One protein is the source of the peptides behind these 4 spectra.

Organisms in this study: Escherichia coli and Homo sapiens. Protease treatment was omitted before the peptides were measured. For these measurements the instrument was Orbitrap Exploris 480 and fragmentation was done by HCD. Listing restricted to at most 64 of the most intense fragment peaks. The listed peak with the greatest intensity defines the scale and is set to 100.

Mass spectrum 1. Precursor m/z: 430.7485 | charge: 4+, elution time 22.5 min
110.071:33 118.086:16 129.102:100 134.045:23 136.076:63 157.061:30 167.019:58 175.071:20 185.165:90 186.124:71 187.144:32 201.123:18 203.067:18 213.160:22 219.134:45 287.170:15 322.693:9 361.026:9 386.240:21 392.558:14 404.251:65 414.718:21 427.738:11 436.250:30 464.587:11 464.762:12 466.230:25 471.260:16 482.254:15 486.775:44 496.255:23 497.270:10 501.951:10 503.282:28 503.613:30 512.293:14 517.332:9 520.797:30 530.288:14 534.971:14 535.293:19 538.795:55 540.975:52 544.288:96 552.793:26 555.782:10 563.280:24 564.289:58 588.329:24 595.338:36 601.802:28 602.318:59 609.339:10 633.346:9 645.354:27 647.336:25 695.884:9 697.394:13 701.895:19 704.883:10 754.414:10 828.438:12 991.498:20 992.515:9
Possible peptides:
- VINKERKGDYLGKTV: near certain
Identified fragments: y1 = 118.086, immonium Y = 136.076, a2 = 185.165, y2-H2O = 201.123, b2 = 213.160, y2 = 219.134, GKT internal = 287.170, y4-H2O = 386.240, y4 = 404.251, y13^3+ = 503.282, y13^3+ M+1 = 503.613, y5 = 517.332, b9^2+ = 520.797, b14^3+ = 534.971, y14^3+ = 540.975, y11^2+ = 633.346, y12^2+ = 697.394, y13^2+ = 754.414

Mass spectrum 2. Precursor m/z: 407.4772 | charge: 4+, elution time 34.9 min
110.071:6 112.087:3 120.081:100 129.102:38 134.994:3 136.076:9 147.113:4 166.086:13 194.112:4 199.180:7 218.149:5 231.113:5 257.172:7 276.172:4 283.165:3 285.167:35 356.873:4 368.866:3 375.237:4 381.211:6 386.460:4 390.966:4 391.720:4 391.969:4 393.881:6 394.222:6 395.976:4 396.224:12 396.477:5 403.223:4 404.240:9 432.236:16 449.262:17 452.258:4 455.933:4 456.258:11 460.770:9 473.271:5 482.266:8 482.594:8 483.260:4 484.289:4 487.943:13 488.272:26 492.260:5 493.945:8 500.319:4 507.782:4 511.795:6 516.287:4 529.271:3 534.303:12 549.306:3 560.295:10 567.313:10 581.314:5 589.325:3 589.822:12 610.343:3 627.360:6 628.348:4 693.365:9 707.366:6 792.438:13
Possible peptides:
- RQFQFKVKRENF: near certain
Identified fragments: immonium R-NH3 = 112.087, immonium F = 120.081, y1 = 166.086, a2 = 257.172, FK internal = 276.172, b2 = 285.167, FKV internal = 375.237, prec-NH3^4+ = 403.223, a3 = 404.240, b3 = 432.236, y7-NH3^2+ = 452.258, y7^2+ = 460.770, b11^3+ = 487.943, y8^2+ = 534.303, b4 = 560.295, y9-H2O^2+ = 589.325, y9-NH3^2+ = 589.822, y5 = 693.365, b5 = 707.366, y6 = 792.438

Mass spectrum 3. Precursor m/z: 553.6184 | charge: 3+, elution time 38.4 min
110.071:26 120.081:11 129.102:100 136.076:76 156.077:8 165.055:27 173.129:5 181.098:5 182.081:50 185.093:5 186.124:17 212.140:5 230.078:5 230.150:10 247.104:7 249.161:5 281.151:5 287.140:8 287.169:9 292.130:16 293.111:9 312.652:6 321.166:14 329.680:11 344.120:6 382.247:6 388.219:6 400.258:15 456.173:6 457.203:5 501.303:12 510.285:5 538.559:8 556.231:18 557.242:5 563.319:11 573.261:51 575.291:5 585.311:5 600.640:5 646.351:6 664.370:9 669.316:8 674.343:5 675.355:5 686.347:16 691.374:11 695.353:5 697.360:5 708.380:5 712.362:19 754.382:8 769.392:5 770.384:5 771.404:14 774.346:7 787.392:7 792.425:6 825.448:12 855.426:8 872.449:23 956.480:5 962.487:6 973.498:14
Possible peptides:
- TKDNNLTTGKIYQY: near certain
Identified fragments: immonium Y = 136.076, y1 = 182.081, GK internal = 186.124, b2-H2O = 212.140, DN internal = 230.078, b2 = 230.150, TGK internal = 287.169, y2-H2O = 292.130, y2-NH3 = 293.111, DNN internal = 344.120, TTGK internal = 388.219, TGKI internal = 400.258, y3-NH3 = 456.173, DNNL internal = 457.203, b5-NH3 = 556.231, b5 = 573.261, b11-NH3^2+ = 585.311, b6-NH3 = 669.316, b12^2+ = 675.355, b6 = 686.347, y5-NH3 = 697.360, y6-NH3 = 754.382, y6 = 771.404, b7 = 787.392, y7-NH3 = 855.426, y7 = 872.449, y8-NH3 = 956.480, y8 = 973.498

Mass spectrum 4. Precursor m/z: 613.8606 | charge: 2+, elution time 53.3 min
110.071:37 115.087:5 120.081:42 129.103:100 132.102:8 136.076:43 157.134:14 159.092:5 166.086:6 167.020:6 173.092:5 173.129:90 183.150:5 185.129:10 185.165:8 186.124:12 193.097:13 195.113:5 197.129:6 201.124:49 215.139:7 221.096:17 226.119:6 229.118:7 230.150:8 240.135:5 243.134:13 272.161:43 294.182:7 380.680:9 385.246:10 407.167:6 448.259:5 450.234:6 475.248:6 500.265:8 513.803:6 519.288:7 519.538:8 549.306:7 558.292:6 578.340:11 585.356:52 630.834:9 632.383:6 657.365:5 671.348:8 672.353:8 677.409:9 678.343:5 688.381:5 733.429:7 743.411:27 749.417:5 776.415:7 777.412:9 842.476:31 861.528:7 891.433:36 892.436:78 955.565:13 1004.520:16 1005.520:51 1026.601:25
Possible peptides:
- SIALVGKYTKF: near certain
Identified fragments: immonium F = 120.081, immonium Y = 136.076, y1 = 166.086, a2 = 173.129, b2 = 201.124, b3 = 272.161, y2 = 294.182, b4 = 385.246, VGKY internal = 448.259, GKYT internal = 450.234, y9^2+ = 513.803, y4 = 558.292, y6 = 743.411, y7 = 842.476, y8 = 955.565, y9 = 1026.601

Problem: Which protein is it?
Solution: CTP synthase 1 (CTPS1, P17812, Homo sapiens).

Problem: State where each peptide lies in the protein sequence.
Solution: TKDNNLTTGKIYQY (83-96), VINKERKGDYLGKTV (97-111), RQFQFKVKRENF (164-175), SIALVGKYTKF (300-310).

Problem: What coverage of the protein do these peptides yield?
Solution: 9% of the sequence (52 out of 591 residues).